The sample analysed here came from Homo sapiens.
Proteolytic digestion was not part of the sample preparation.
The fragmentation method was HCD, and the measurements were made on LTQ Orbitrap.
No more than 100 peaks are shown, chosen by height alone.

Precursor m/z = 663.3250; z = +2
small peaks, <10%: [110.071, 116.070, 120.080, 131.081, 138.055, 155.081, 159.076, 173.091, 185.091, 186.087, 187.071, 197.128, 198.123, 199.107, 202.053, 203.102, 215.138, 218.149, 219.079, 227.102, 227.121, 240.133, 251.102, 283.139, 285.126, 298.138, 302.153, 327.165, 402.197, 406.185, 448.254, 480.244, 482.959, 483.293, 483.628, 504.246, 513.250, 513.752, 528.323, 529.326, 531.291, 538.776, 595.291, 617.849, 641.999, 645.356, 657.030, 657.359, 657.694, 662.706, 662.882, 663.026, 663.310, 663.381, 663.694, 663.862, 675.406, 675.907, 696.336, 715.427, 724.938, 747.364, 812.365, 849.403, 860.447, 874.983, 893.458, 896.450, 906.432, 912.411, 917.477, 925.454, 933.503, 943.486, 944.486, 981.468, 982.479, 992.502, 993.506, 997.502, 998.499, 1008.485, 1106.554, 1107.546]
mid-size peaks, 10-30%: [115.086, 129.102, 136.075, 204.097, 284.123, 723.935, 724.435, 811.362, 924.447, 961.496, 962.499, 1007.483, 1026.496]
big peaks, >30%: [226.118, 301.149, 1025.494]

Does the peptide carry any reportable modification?
Affirmative: oxidation on M5.

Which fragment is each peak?
y2: 204.097
y3: 301.149
y4: 402.197
b4: 448.254
b5: 595.291
b6: 696.336
b7: 811.362
b7++: 406.185
b8: 924.447
b9: 1025.494
b9++: 513.250
y2-H2O: 186.087
y2-NH3: 187.071
y3-H2O: 283.139
y3-NH3: 284.123
b5-CH4SO: 531.291
b7-CH4SO: 747.364
b8-CH4SO: 860.447
b8-H2O: 906.432
b9-CH4SO: 961.496
b9-H2O: 1007.483
b9-H2O++: 504.246
a8: 896.450
a9: 997.502
IT-H2O internal: 197.128
PQ-CO internal: 198.123
TP internal: 199.107
IT internal: 215.138
PQ internal: 226.118
TPQ internal: 327.165
Imm-Y: 136.075
PQ internal isotope: 227.121
y3-NH3 isotope: 285.126
y3 isotope: 302.153
b9++ isotope: 513.752
b7 isotope: 812.365
b8 isotope: 925.454
b9-CH4SO isotope: 962.499
a9 isotope: 998.499
b9-H2O isotope: 1008.485
b9 isotope: 1026.496

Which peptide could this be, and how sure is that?
KGVYM[Oxidation]TDITPQG (confidence 99%)

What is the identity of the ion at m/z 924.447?
m/z 924.447 is b8: the first 8 residues (KGVYMTDI), charge 1+.

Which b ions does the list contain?
b4, b5, b6, b7, b8 and b9.

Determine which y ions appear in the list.
y2, y3 and y4.